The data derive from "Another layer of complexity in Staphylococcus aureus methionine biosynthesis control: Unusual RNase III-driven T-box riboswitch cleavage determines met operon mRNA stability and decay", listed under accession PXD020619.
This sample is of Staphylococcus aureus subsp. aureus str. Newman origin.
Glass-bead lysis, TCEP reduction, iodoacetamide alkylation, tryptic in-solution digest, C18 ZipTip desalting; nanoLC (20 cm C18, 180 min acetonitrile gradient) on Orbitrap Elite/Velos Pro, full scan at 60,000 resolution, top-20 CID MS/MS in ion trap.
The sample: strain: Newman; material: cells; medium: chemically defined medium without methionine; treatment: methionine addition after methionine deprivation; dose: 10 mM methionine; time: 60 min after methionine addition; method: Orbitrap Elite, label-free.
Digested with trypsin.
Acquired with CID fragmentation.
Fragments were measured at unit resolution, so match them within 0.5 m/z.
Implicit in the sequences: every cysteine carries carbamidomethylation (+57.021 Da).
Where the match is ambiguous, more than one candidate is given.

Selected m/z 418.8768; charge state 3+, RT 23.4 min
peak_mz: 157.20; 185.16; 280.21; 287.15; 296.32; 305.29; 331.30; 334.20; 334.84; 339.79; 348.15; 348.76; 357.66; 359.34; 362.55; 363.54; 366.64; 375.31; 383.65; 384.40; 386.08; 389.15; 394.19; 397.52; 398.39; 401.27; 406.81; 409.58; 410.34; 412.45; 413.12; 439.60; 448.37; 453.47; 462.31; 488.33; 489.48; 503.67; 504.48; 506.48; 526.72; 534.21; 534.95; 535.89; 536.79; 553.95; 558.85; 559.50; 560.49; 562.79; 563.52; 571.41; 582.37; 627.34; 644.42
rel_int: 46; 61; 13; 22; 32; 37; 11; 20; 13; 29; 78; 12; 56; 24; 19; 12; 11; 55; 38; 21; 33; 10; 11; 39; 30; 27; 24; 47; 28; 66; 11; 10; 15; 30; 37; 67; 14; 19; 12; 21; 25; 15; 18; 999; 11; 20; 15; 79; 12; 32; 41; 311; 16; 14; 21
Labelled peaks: 185.16 [b2], 462.31 [y7 2+], 535.89 [y8 2+], 571.41 [y9 2+]
Top candidate: LAFQTEDM(+15.99)KR
Assignment confidence: 98%
PTMs: oxidation on M8
Calculated monoisotopic mass: 1253.6074 Da
Mass error: +0.9 ppm
Explained intensity: 50%
Bond coverage: 3 of 9
From protein: Uncharacterized protein (NWMN_1102, A0A0H3KFX5)
Species: Staphylococcus aureus
Precursor neutral mass: 1253.609 Da